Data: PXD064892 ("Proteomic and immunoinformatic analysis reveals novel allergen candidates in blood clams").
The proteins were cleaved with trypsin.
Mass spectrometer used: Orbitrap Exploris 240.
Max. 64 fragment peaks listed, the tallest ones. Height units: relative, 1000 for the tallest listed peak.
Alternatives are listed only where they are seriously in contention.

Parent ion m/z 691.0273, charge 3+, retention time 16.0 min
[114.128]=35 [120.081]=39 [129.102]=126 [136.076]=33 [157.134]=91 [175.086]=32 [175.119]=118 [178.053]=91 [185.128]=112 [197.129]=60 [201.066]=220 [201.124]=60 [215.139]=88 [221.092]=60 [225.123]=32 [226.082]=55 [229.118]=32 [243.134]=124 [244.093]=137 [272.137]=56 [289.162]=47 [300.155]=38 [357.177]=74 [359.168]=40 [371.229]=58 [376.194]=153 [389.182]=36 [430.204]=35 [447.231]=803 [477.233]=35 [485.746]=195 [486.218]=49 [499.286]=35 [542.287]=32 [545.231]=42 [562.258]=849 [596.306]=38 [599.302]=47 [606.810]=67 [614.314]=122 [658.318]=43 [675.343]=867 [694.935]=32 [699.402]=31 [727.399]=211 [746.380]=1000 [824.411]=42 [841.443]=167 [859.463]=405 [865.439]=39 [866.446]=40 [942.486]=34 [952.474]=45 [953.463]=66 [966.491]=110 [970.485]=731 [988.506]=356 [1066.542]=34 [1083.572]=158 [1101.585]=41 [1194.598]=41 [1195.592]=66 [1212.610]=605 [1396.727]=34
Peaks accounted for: -
Ranking: no reliable match